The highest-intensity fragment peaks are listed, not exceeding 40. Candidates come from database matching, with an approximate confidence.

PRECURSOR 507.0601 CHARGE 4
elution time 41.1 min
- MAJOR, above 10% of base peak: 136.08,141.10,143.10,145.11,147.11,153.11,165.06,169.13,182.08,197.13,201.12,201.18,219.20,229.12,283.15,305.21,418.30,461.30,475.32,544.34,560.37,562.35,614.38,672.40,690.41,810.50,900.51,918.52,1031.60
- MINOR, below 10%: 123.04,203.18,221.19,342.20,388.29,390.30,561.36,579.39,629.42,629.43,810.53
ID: (itraq8)-LGSQLDILAPVK(itraq8)Y 99%
Modifications: an iTRAQ 8-plex tag on the N-terminus and an iTRAQ 8-plex tag on K12; Elemental formula: C80[13C]14H157N21[15N]2O25; Calculated monoisotopic mass: 2024.2131 Da; Mass error: -0.9 ppm; Intensity explained: 68%; Bonds covered: 9 of 12; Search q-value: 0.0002; Measured neutral mass: 2024.211 Da
Fragment annotation:
  136.08 imm. Y
  169.13 int. PV-CO
  182.08 y1
  197.13 int. PV
  201.12 int. LD-CO
  229.12 int. LD
  305.21 intact tag
  342.20 int. LDI
  390.30 a1
  418.30 b1
  475.32 b2
  544.34 b3-H2O
  562.35 b3
  614.38 y2
  629.43 int. PVK(itraq8)
  672.40 b4-H2O
  690.41 b4
  810.50 y4
  900.51 b6-H2O
  918.52 b6
  1031.60 b7

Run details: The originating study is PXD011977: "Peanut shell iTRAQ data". The origin of the sample is Arachis hypogaea. Recorded for this sample: run type: fraction series; material: shell; extract: high-pH reversed-phase peptide fraction; itraq channels: mixed treatment conditions. Protein cleavage by trypsin. Mass spectrometer: TripleTOF 5600.